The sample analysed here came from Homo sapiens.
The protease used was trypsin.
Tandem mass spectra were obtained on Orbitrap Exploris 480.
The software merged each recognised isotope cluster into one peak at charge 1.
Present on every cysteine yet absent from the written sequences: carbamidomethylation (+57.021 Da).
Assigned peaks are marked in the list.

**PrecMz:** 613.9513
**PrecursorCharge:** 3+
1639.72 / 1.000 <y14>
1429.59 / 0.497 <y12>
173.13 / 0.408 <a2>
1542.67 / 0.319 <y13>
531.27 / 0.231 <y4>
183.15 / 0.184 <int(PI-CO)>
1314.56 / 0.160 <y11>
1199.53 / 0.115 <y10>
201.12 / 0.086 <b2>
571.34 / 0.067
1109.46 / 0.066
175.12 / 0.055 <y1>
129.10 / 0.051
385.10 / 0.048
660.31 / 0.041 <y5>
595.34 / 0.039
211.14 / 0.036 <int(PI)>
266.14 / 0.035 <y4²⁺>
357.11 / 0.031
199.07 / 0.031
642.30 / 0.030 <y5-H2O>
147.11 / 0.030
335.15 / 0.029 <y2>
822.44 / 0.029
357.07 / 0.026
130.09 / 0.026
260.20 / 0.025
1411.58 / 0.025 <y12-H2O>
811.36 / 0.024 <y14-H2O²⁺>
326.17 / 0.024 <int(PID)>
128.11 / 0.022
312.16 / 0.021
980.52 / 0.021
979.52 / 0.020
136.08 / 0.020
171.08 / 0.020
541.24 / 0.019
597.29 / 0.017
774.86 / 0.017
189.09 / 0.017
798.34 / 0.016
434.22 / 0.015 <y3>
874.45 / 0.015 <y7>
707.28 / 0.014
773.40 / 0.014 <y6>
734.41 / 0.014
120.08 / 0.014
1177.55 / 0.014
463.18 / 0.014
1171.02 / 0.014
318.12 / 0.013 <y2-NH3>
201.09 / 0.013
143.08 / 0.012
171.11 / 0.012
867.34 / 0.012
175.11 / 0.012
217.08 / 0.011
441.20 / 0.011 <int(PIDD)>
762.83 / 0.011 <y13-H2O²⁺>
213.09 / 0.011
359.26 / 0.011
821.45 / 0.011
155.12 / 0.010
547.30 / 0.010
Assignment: TVPIDDSSETLEPVCR + a sodium ion in place of a proton (+21.982 Da) (site open)
ID confidence: 0.90
From protein: Ubiquitin carboxyl-terminal hydrolase 16 (USP16, Q9Y5T5)
Protein positions: 10-25
Measured neutral mass: 1838.832 Da